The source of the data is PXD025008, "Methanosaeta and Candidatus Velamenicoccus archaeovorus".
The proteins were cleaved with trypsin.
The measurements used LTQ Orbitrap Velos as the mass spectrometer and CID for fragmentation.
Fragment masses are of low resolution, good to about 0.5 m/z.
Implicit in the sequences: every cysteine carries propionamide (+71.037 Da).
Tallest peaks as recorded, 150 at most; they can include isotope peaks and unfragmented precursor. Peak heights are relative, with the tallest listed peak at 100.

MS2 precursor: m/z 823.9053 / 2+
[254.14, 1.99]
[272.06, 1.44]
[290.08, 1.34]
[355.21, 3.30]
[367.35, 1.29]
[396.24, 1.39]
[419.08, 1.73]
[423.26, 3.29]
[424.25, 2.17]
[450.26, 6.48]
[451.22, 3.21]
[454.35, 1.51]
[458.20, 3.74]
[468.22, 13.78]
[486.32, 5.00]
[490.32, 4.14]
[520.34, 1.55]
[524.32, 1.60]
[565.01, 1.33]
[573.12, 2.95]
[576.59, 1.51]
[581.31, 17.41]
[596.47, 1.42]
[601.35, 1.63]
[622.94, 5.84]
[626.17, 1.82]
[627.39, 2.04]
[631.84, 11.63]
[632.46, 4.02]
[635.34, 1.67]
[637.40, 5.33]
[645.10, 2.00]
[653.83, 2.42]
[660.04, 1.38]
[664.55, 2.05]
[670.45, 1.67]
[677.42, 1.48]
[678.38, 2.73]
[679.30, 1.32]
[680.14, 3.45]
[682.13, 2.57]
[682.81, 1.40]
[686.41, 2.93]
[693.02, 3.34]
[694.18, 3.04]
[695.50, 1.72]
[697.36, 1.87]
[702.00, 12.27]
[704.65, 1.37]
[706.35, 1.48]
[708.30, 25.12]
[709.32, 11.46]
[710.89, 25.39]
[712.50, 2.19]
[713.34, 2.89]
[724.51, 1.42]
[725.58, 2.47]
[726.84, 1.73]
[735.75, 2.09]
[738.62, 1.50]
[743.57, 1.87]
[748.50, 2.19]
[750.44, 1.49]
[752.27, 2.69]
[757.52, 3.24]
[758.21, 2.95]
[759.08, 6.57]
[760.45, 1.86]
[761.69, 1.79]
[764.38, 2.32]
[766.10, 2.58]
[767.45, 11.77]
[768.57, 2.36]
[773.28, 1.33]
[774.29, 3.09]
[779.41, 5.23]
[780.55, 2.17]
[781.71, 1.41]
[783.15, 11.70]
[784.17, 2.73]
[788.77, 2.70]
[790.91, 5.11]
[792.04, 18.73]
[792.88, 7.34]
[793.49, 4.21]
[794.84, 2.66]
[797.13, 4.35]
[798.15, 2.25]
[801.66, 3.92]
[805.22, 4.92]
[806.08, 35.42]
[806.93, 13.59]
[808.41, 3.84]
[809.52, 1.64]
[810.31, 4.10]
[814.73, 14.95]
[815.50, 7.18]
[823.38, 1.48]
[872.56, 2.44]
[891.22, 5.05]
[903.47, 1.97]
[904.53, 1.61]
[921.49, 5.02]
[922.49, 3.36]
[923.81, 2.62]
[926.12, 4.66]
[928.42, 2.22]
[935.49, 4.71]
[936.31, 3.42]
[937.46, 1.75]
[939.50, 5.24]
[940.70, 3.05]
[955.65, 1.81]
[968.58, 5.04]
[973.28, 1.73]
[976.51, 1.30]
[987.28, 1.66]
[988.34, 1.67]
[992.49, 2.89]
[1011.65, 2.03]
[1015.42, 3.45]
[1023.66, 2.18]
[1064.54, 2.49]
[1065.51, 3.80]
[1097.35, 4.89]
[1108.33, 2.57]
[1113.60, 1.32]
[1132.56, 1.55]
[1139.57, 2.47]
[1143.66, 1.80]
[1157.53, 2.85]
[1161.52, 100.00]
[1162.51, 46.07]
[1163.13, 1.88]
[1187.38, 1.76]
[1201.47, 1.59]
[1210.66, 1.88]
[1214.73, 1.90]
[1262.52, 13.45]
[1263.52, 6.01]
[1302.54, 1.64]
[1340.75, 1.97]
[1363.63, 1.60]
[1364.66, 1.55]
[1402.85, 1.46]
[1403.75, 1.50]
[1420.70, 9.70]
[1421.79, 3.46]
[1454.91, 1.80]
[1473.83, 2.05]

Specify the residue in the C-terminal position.
It is arginine (R).

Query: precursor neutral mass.
1645.796 Da, obtained as 2 × (m/z − 1.00728).

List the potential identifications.
ILGTTPENIAM(+15.99)AEDR - 0.99

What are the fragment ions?
458.20 a5+ | 468.22 b5-H2O+ or y8++ | 486.32 b5+ | 490.32 y4+ | 581.31 y10++ | 631.84 y11++ | 637.40 y5+ | 702.00 y13-H2O++ | 708.30 y6+ | 709.32 y6+ isotope | 710.89 y13++ | 712.50 b7+ | 767.45 y14++ | 808.41 b8-H2O+ | 809.52 b8-H2O+ isotope | 814.73 precursor-H2O++ | 921.49 b9-H2O+ | 935.49 y8+ | 936.31 y8+ isotope | 939.50 b9+ | 992.49 b10-H2O+ | 1064.54 y9+ | 1139.57 b11-H2O+ | 1157.53 b11+ | 1161.52 y10+ | 1162.51 y10+ isotope | 1262.52 y11+ | 1263.52 y11+ isotope | 1420.70 y13+ | 1421.79 y13+ isotope

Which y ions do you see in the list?
y4, y5, y6, y8, y9, y10, y11, y13 and y14.

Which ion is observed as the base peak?
At m/z 1161.52: y10+, corresponding to the last 10 residues (PENIAMAEDR), charge 1+.

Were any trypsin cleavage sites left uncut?
Zero.